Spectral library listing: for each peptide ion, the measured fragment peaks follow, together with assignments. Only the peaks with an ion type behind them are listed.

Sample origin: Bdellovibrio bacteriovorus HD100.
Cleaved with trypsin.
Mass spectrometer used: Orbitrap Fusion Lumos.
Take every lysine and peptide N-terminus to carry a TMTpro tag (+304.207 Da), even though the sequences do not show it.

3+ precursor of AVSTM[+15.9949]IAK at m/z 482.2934
249.090	2	internal TM[+15.9949]
305.214	13	tag ion
348.257	4	a1
376.251	44	b1
447.325	6	a2
451.319	67	y1
460.961	6	precursor-CH4SO^3
475.320	34	b2
522.357	100	y2
544.341	18	b3-H2O
562.351	25	b3
635.443	24	y3
645.386	62	b4-H2O
663.400	31	b4
746.436	8	b5-CH4SO
792.427	6	b5-H2O
810.431	23	b5
Confidence: near certain, 99%

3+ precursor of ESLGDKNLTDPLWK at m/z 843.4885
305.214	16	tag ion
434.257	23	b1
451.320	57	y1
521.289	18	b2
619.863	7	b6^2
634.374	8	b3
637.397	44	y2
676.887	23	b7^2
733.430	8	b8^2
733.930	10	b8^2 iso1
750.483	9	y3
806.419	31	b5
837.817	20	precursor-NH3^3
841.464	70	b10^2
847.535	100	y4
946.537	14	b12^2
948.053	6	y11^2
962.565	11	y5
1048.108	8	y13^2
1681.928	18	b10
Confidence: near certain, 99%